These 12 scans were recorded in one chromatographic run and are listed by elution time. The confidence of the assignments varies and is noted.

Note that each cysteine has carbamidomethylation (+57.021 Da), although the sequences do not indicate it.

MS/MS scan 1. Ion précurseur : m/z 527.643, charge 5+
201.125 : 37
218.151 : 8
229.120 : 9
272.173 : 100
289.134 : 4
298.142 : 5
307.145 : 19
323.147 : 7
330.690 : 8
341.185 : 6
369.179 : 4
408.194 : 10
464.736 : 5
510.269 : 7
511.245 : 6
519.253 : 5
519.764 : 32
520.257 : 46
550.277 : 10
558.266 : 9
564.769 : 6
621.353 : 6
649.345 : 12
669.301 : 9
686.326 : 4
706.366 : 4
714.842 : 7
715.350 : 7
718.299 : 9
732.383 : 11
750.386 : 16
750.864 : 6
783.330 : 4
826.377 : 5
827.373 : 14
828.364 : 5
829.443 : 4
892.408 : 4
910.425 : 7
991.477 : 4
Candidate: SSANKDDMNTAASNVHESDAKNEAK (high, 90%)
Labelled peaks: 201.125 -> y2-NH3, 718.299 -> b7, 218.151 -> y2, 330.690 -> y6++, 715.350 -> y13++ M+1, 714.842 -> y13++, 564.769 -> y10++, 991.477 -> y9

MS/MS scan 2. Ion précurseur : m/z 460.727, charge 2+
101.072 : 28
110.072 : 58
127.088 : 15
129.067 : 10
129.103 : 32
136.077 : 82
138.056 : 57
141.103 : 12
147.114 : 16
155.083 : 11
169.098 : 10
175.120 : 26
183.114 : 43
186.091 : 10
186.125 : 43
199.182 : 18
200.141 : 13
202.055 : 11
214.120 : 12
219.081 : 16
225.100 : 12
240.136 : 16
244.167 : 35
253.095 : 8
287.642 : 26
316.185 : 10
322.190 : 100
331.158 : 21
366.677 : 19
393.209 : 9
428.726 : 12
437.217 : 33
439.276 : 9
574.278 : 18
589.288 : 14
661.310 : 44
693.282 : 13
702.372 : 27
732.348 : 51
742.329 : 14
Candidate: AM[Oxidation]LDETPK (high, 90%)
Source protein: Short-chain dehydrogenase/reductase (BmSDR1, D4Q9I1)
Labelled peaks: 244.167 -> y2, 129.103 -> y1-H2O, 702.372 -> y6, 219.081 -> b2, 147.114 -> y1, 589.288 -> y5, 428.726 -> p-CH4SO++, 155.083 -> b2-CH4SO

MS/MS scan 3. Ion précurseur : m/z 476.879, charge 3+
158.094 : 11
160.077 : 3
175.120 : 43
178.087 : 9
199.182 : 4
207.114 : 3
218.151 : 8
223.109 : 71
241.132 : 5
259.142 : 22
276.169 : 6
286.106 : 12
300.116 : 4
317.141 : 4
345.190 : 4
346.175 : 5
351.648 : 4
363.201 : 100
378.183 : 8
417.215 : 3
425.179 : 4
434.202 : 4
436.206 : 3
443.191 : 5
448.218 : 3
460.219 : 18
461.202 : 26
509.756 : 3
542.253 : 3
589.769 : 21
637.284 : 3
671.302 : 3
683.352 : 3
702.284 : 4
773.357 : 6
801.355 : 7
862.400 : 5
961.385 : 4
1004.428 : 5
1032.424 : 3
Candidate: SYCRPQCVCAK (very high, 99%)
Labelled peaks: 223.109 -> a2, 589.769 -> y9++, 218.151 -> y2, 378.183 -> y3, 862.400 -> y7, 542.253 -> CRPQ internal, 637.284 -> y5, 671.302 -> y10++, 509.756 -> y8++

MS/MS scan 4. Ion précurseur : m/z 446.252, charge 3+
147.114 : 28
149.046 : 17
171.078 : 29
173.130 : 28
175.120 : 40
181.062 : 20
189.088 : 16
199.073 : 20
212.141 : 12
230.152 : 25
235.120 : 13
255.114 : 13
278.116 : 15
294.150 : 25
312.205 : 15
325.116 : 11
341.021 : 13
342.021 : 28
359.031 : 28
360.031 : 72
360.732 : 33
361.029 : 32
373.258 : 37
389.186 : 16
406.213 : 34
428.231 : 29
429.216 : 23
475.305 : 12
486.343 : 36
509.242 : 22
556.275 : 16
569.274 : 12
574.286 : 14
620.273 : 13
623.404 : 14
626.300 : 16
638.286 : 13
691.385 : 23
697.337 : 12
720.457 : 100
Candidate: ESGNTKPHIVVR (very high, 99%)
Source protein: Cysteine proteinase (A0A8R2C5E0)
Labelled peaks: 720.457 -> y6, 175.120 -> y1, 373.258 -> y3, 486.343 -> y4, 360.732 -> y6++, 199.073 -> b2-H2O, 189.088 -> a2, 312.205 -> y5++, 623.404 -> y5, 475.305 -> y8++
Probable second peptide in the scan: KYNYGAETNM[Oxidation]K, charge 3, m/z 445.54; its peaks: 147.114 -> y1, 294.150 -> y2, 406.213 -> b3, 509.242 -> y4, 569.274 -> b4, 626.300 -> b5, 638.286 -> y5, 697.337 -> b6

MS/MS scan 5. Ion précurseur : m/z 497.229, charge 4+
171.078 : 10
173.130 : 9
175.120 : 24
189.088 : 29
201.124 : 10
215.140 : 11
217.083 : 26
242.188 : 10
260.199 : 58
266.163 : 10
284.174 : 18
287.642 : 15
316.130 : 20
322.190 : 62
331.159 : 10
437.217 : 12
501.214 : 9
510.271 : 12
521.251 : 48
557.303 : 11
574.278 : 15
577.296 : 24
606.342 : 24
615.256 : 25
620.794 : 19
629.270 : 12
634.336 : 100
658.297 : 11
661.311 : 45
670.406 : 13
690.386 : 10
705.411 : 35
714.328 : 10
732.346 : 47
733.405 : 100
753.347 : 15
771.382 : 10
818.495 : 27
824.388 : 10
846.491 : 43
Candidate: GDLSGGCVSTGSHFNPEHK (low, 60%) / anything else (low, 40%)
Labelled peaks: 661.311 -> y12-H2O++, 620.794 -> y11++, 284.174 -> y2, 510.271 -> y4, 266.163 -> y2-H2O, 771.382 -> y6

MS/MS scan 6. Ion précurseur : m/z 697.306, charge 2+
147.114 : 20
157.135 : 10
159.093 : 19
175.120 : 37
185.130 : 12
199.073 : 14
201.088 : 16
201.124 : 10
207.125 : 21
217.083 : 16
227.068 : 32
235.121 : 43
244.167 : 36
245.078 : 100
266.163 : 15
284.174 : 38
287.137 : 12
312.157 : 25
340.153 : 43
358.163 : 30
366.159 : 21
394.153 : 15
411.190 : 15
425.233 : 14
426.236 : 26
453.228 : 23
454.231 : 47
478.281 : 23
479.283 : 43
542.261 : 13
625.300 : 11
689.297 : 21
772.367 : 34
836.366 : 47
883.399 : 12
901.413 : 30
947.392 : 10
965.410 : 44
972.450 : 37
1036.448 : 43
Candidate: EDLAEFM[Oxidation]EEHK (very high, 99%)
Labelled peaks: 245.078 -> b2, 836.366 -> y6, 965.410 -> y7, 1036.448 -> y8, 340.153 -> b3-H2O, 284.174 -> y2, 972.450 -> y8-CH4SO, 772.367 -> y6-CH4SO, 227.068 -> b2-H2O, 358.163 -> b3, 901.413 -> y7-CH4SO, 689.297 -> y5, 147.114 -> y1, 217.083 -> a2, 201.088 -> AE internal, 411.190 -> b4-H2O, 266.163 -> y2-H2O, 542.261 -> y4, 185.130 -> LA internal, 625.300 -> y5-CH4SO, 947.392 -> y7-H2O, 157.135 -> LA-CO internal

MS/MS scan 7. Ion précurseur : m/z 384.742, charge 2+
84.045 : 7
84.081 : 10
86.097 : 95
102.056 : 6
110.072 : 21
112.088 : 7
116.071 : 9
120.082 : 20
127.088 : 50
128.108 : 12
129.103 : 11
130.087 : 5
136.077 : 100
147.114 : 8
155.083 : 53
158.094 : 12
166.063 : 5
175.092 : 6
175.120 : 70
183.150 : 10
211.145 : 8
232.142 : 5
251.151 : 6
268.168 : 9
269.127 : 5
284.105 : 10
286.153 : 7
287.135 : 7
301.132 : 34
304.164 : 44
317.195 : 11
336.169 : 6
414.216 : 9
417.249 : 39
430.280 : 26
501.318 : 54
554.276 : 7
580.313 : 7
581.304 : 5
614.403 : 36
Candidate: GPLALAAR (moderate, 80%) / anything else (very low, 20%)
Labelled peaks: 86.097 -> L/I immonium, 175.120 -> y1, 501.318 -> y5, 155.083 -> b2, 127.088 -> a2, 614.403 -> y6, 430.280 -> y4, 158.094 -> y1-NH3, 317.195 -> y3, 183.150 -> PL-CO internal, 268.168 -> b3, 211.145 -> PL internal, 112.088 -> R-NH3 immonium

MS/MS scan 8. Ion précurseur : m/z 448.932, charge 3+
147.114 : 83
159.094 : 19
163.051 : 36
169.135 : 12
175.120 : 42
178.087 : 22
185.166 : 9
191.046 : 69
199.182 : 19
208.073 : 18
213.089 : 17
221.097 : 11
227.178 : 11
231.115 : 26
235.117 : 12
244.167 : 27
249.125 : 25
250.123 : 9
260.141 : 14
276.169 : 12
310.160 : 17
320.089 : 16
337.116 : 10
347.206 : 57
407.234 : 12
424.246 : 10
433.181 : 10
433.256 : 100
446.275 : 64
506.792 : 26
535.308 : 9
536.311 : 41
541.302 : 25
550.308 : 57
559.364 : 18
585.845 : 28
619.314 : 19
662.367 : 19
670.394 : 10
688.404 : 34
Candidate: RQRPVIDFSVK (high, 90%)
Source protein: Methenyltetrahydrofolate synthase domain-containing protein (A0A8R2AK25)
Labelled peaks: 433.256 -> b7++, 147.114 -> y1, 550.308 -> b9++, 585.845 -> y10-H2O++, 506.792 -> b8++, 541.302 -> b9-H2O++, 424.246 -> b3-NH3

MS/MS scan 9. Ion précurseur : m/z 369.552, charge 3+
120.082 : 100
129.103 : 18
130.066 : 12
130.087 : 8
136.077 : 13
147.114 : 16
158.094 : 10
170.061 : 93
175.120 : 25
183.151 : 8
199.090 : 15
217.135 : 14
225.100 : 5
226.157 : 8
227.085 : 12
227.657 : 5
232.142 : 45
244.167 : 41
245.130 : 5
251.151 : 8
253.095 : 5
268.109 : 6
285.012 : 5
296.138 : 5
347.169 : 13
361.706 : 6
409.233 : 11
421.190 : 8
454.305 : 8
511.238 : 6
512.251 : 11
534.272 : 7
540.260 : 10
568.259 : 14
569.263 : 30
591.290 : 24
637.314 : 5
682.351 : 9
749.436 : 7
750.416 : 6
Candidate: IPFTGHPIPK (high, 90%)
Labelled peaks: 120.082 -> F immonium, 244.167 -> y2, 129.103 -> y1-H2O, 147.114 -> y1, 540.260 -> PFTGH internal, 183.151 -> a2, 226.157 -> y2-H2O, 454.305 -> y4, 130.087 -> y1-NH3, 749.436 -> y7, 227.657 -> y4++, 296.138 -> TGH internal, 637.314 -> PFTGHP internal

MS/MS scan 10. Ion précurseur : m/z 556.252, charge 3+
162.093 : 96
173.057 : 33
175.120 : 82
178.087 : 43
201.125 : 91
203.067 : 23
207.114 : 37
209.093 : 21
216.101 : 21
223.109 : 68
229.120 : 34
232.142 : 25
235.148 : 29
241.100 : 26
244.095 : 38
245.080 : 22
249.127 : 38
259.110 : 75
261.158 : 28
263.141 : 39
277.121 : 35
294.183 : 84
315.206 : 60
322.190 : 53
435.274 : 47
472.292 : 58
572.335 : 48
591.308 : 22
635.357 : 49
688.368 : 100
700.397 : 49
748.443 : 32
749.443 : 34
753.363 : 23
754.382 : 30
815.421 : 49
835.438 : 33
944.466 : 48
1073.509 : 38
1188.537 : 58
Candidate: YSDLDEEDQHLFR (very high, 99%)
Source protein: Cuticle protein (101736707, A0A8R1WJW6)
Labelled peaks: 175.120 -> y1, 223.109 -> a2, 1188.537 -> y9, 322.190 -> y2, 700.397 -> y5, 815.421 -> y6, 944.466 -> y7, 572.335 -> y4, 435.274 -> y3, 1073.509 -> y8

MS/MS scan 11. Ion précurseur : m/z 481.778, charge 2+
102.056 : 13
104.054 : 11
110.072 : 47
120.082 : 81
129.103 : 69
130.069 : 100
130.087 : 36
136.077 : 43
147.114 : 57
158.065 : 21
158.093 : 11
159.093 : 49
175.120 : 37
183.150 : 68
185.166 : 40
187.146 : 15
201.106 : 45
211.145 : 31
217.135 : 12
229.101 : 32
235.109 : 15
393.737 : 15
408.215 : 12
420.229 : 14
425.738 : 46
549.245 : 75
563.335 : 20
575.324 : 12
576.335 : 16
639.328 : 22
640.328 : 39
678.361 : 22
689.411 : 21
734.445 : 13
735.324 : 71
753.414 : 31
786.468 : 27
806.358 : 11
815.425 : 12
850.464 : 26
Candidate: IPLTM[Oxidation]LMK (low, 50%) / IPLTMLM[Oxidation]K (low, 40%)
The site of the modification is ambiguous.
Source protein: Transferrin (692564, O97158)
Labelled peaks (top candidate): 129.103 -> y1-H2O, 183.150 -> a2, 147.114 -> y1, 130.087 -> y1-NH3, 211.145 -> b2, 639.328 -> y5, 575.324 -> y5-CH4SO, 104.054 -> M immonium

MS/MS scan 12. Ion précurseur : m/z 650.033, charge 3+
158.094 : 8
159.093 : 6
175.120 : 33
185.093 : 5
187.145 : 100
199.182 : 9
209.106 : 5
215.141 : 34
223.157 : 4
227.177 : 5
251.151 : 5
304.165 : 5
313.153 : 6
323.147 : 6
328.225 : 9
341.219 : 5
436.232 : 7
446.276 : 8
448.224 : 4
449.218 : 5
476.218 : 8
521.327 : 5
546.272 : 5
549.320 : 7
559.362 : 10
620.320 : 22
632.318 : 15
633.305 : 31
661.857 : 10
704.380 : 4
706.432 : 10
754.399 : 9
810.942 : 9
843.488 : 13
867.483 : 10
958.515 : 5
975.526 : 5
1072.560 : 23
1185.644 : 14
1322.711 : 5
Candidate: TILLNAHINDHFLSLAR (very high, 99%)
Labelled peaks: 187.145 -> a2, 215.141 -> b2, 175.120 -> y1, 1072.560 -> y9, 1185.644 -> y10, 843.488 -> y7, 661.857 -> y11++, 559.362 -> y5, 706.432 -> y6, 867.483 -> y15++, 328.225 -> b3, 810.942 -> y14++, 199.182 -> IL-CO internal, 754.399 -> y13++, 158.094 -> y1-NH3, 446.276 -> y4, 436.232 -> LNAH internal, 323.147 -> NAH internal, 958.515 -> y8, 227.177 -> IL internal, 209.106 -> AH internal, 341.219 -> LLN internal, 251.151 -> HI internal, 1322.711 -> y11, 223.157 -> HI-CO internal

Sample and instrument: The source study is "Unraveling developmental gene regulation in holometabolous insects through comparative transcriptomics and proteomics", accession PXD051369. Sample organism: Bombyx mori. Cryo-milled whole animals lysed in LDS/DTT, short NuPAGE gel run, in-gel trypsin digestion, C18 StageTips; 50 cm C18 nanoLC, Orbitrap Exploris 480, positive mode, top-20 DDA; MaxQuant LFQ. Recorded for this sample: material: whole animal; time: egg, freshly laid (white); stage: egg. The protease used was trypsin. Instrument and fragmentation method: Orbitrap Exploris 480, HCD.